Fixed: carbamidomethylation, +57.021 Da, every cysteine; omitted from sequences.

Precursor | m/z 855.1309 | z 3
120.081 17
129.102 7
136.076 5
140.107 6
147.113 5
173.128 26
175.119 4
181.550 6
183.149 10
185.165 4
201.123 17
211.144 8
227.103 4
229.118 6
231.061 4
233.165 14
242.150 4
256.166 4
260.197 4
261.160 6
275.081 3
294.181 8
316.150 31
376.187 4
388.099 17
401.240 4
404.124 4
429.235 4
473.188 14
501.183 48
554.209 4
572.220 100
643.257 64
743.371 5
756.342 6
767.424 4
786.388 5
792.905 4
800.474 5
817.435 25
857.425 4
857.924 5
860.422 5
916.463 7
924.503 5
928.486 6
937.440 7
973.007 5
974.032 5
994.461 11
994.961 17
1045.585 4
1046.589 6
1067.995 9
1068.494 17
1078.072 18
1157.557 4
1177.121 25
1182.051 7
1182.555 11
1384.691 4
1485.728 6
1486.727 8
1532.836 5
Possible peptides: {"LPPTPLLLFPEEEATN[Deamidated]GREGLLR": "fair, 80%"}
Observed mass: 2562.371 Da
Identified fragments:
120.081 17 imm. F
129.102 7 ?
136.076 5 ?
140.107 6 ?
147.113 5 ?
173.128 26 ?
175.119 4 y(1)
181.550 6 ?
183.149 10 a(2)
185.165 4 ?
201.123 17 ?
211.144 8 b(2)
227.103 4 ?
229.118 6 ?
231.061 4 ?
233.165 14 ?
242.150 4 ?
256.166 4 ?
260.197 4 ?
261.160 6 ?
275.081 3 ?
294.181 8 y(5) 2+
316.150 31 ?
376.187 4 ?
388.099 17 ?
401.240 4 ?
404.124 4 ?
429.235 4 ?
473.188 14 ?
501.183 48 ?
554.209 4 ?
572.220 100 ?
643.257 64 ?
743.371 5 ?
756.342 6 ?
767.424 4 ?
786.388 5 y(14) 2+
792.905 4 ?
800.474 5 y(7)
817.435 25 y(22) 3+
857.425 4 ?
857.924 5 ?
860.422 5 ?
916.463 7 y(16) 2+
924.503 5 ?
928.486 6 ?
937.440 7 ?
973.007 5 y(17) 2+
974.032 5 ?
994.461 11 ?
994.961 17 ?
1045.585 4 ?
1046.589 6 ?
1067.995 9 ?
1068.494 17 ?
1078.072 18 y(19) 2+
1157.557 4 ?
1177.121 25 y(21) 2+
1182.051 7 ?
1182.555 11 ?
1384.691 4 ?
1485.728 6 ?
1486.727 8 ?
1532.836 5 ?

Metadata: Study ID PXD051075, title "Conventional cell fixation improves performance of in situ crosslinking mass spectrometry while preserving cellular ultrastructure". The study covers Escherichia coli and Homo sapiens. The sample: strain: A549; material: cells; treatment: no fixation; dose: 1 mM labeling reagent; time: 30 min labeling; medium: Ham's F-12K with 10% FBS. The proteins were cleaved with trypsin. Instrument used: Orbitrap Eclipse. Fragmentation used: HCD.